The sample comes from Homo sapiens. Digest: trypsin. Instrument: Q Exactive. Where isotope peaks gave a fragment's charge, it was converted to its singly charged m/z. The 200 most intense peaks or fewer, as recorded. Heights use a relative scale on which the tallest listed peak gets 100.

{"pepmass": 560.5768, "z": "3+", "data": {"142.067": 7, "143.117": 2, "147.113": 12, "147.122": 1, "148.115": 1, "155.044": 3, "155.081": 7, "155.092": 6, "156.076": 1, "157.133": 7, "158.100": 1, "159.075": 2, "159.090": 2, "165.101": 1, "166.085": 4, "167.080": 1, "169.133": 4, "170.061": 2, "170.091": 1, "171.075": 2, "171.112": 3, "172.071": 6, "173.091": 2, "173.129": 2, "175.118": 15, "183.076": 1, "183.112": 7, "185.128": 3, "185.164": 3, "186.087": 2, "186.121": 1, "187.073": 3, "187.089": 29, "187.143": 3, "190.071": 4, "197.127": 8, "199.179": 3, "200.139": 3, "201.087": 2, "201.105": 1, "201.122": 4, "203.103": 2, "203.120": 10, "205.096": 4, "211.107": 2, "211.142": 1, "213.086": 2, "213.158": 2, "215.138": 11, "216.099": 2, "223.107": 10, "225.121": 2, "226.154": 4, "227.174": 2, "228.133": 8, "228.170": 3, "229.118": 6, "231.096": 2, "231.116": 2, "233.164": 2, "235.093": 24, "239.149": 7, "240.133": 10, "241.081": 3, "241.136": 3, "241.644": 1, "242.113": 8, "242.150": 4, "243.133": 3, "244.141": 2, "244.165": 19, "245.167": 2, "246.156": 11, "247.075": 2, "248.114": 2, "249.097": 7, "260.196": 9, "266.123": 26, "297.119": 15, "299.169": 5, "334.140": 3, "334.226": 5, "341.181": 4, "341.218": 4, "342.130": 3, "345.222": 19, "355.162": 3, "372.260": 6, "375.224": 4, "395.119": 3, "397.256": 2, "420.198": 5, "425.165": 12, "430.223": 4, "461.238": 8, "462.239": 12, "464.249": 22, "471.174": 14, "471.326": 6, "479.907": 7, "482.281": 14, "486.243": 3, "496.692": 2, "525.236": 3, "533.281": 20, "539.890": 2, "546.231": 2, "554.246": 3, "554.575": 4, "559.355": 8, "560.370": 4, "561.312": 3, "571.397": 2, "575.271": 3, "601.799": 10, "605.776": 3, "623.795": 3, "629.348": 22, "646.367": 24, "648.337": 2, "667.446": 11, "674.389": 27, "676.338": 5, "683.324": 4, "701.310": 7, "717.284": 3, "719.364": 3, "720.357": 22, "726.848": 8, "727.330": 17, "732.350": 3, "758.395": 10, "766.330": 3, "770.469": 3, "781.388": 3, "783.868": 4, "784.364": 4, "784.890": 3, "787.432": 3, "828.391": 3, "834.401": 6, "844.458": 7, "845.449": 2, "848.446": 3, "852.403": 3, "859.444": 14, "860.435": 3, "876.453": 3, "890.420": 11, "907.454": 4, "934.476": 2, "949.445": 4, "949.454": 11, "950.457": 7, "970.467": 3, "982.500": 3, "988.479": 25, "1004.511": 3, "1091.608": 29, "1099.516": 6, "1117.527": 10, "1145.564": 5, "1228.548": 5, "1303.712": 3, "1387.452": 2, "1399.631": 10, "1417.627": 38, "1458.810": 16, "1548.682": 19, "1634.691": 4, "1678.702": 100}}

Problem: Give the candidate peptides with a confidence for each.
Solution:
1. MMGNEEETEFHGLR (near certain)

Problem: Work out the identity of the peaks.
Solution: 175.118 (y1+), 345.222 (y3+), 482.281 (y4+), 241.644 (y4++), 629.348 (y5+), 758.395 (y6+), 859.444 (y7+), 430.223 (y7++), 988.479 (y8+), 1117.527 (y9+), 623.795 (y10++), 1417.627 (y12+), 1548.682 (y13+), 970.467 (y8-H2O+), 1099.516 (y9-H2O+), 1228.548 (y10-H2O+), 1399.631 (y12-H2O+), 766.330 (y13-NH3++), 235.093 (a2+)

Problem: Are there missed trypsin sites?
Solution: No site was missed.

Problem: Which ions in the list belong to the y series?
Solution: y1, y3, y4, y5, y6, y7, y8, y9, y10, y12 and y13.

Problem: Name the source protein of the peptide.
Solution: Ribosomal oxygenase 2 (RIOX2, Q8IUF8), residues 405 to 418.